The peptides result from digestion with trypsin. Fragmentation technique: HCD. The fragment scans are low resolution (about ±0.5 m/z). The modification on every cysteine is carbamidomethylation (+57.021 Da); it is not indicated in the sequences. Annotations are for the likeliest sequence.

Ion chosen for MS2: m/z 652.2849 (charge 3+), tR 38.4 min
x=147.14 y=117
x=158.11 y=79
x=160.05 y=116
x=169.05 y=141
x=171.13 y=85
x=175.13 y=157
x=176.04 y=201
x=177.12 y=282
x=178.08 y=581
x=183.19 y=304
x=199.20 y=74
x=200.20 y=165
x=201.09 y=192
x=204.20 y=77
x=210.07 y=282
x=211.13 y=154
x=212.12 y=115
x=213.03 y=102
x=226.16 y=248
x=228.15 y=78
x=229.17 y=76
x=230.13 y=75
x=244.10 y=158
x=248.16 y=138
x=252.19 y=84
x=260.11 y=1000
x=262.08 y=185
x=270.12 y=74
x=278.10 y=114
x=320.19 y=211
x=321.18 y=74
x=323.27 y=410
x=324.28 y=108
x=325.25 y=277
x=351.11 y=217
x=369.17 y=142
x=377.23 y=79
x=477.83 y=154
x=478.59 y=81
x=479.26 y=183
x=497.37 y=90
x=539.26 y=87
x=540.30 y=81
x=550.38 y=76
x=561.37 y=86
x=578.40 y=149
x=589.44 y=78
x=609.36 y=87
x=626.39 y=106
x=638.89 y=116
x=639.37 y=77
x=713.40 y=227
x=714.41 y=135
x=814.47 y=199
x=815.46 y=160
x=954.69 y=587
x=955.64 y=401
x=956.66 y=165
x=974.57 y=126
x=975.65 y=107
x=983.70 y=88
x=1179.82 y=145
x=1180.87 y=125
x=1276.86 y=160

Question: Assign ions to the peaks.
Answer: 158.11 y(1)-NH3; 175.13 y(1); 183.19 a(2); 270.12 y(4)++; 325.25 b(3); 479.26 b(5); 539.26 y(4); 550.38 a(6); 561.37 b(6)-NH3; 578.40 b(6); 626.39 y(5); 713.40 y(6); 714.41 y(6) iso1; 814.47 y(7); 974.57 y(8)

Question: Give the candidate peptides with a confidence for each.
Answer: PINPGVDQCCTSSYSNR
Confidence in the match: confident

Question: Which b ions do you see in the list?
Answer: b3, b5 and b6.

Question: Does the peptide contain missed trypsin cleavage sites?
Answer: None were missed.